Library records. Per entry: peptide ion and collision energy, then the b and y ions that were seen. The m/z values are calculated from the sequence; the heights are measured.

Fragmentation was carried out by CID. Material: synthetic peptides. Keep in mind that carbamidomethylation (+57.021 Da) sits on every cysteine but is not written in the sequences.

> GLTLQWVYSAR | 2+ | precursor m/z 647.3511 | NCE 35
246.156 70 y2
272.160 120 b3
333.188 320 y3
385.245 100 b4
391.203 20 y6++
455.233 60 y7++
496.251 839 y4
511.775 40 y8++
513.303 200 b5
562.298 310 y9++
595.320 400 y5
618.840 20 y10++
699.382 180 b6
781.399 999 y6
798.451 460 b7
909.458 689 y7
961.514 290 b8
1022.542 120 y8
1048.546 90 b9
1119.583 50 b10
1123.589 70 y9

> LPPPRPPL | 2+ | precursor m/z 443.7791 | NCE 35
211.144 310 b2
308.197 30 b3
326.207 20 y3
338.711 500 y6++
387.237 529 y7++
561.351 10 b5
579.361 70 y5
676.414 999 y6

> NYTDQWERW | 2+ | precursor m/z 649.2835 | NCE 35
205.097 80 y1
278.114 350 b2
361.198 480 y2
379.161 90 b3
402.693 10 y5++
460.206 10 y6++
490.241 320 y3
494.188 80 b4
510.730 50 y7++
547.239 240 b8++
592.262 230 y8++
622.247 200 b5
676.320 330 y4
804.379 200 y5
808.326 120 b6
919.406 490 y6
937.369 170 b7
1020.453 999 y7
1093.470 330 b8

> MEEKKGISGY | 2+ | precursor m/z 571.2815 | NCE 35
182.081 253 y1
239.103 144 y2
261.090 518 b2
326.135 217 y3
376.719 60 y7++
390.133 301 b3
408.718 48 b7++
439.219 24 y4
441.240 481 y8++
452.234 120 b8++
480.745 180 b9++
496.240 72 y5
505.761 361 y9++
518.228 72 b4
624.335 397 y6
646.323 132 b5
703.344 60 b6
752.430 734 y7
816.428 566 b7
881.473 999 y8
903.460 120 b8
960.482 48 b9
1010.515 277 y9

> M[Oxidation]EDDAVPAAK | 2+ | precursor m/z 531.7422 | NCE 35
218.150 20 y2
277.085 100 b2
278.676 10 y6++
289.187 50 y3
386.240 999 y4
392.112 80 b3
458.225 20 y9++
485.308 120 y5
507.139 110 b4
556.345 90 y6
578.176 90 b5
671.372 120 y7
677.245 400 b6
786.399 360 y8
845.335 20 b8
915.442 30 y9
916.372 80 b9

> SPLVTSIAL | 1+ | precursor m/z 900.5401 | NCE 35
298.176 41 b3
397.245 102 b4
498.292 245 b5
504.303 102 y5
585.324 204 b6
603.371 61 y6
698.408 836 b7
716.455 82 y7
769.445 999 b8

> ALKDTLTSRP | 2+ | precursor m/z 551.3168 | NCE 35
185.128 27 b2
272.172 27 y2
313.223 40 b3
359.204 80 y3
415.735 27 b8++
428.250 160 b4
459.256 853 y8++
460.251 173 y4
493.785 999 b9++
515.798 173 y9++
529.298 200 b5
573.336 133 y5
642.382 93 b6
674.383 266 y6
743.430 53 b7
789.410 533 y7
830.462 27 b8
917.505 107 y8
986.563 40 b9

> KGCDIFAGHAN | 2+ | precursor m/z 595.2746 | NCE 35
341.157 40 y3
346.154 20 b3
398.178 70 y4
461.181 110 b4
469.215 80 y5
493.729 999 b9++
502.716 20 y9++
529.248 689 b10++
531.227 20 y10++
574.265 90 b5
616.284 100 y6
721.334 120 b6
729.368 110 y7
792.371 130 b7
844.395 30 y8
849.392 240 b8
986.451 80 b9
1004.425 20 y9
1061.447 160 y10

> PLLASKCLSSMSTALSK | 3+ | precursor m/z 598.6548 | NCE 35
211.144 120 b2
234.145 20 y2
324.228 60 b3
347.229 20 y3
385.715 20 b7++
395.265 50 b4
412.713 20 y8++
418.266 20 y4
442.257 30 b8++
482.297 40 b5
485.773 60 b9++
512.771 210 y10++
519.314 30 y5
529.289 50 b10++
592.786 10 y11++
606.346 110 y6
610.392 20 b6
638.325 20 b12++
656.834 40 y12++
688.849 20 b13++
700.350 140 y13++
724.368 10 b14++
735.868 360 y14++
737.386 120 y7
770.423 20 b7
780.910 10 b15++
792.410 999 y15++
824.418 130 y8
848.952 160 y16++
883.507 20 b8
911.450 90 y9
970.539 20 b9
1024.534 20 y10
1057.571 10 b10
1184.565 10 y11

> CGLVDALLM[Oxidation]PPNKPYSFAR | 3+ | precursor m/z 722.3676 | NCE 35
218.059 30 b2
331.143 290 b3
393.224 10 y3
430.212 90 b4
480.257 10 y4
540.285 30 y9++
545.239 170 b5
588.812 270 y10++
616.276 120 b6
643.320 20 y5
662.329 240 y11++
713.365 280 b13++
729.360 30 b7
740.373 30 y6
761.891 30 b14++
775.413 290 y13++
810.932 270 y14++
842.444 60 b8
843.423 20 b15++
868.468 999 y7
886.939 60 b16++
917.980 679 y16++
960.473 40 b17++
974.522 90 y17++
982.510 50 y8
989.479 120 b9
995.992 70 b18++
1079.563 10 y9
1086.532 10 b10
1176.616 40 y10
1297.628 10 b12

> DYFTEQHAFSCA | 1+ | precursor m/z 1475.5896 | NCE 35
484.186 20 y4
527.214 20 b4
656.256 20 b5
692.282 240 y6
784.315 50 b6
820.341 60 y7
921.374 490 b7
949.383 40 y8
992.411 999 b8
1050.431 110 y9
1139.479 989 b9
1197.499 110 y10
1226.511 320 b10
1360.563 350 y11
1386.542 280 b11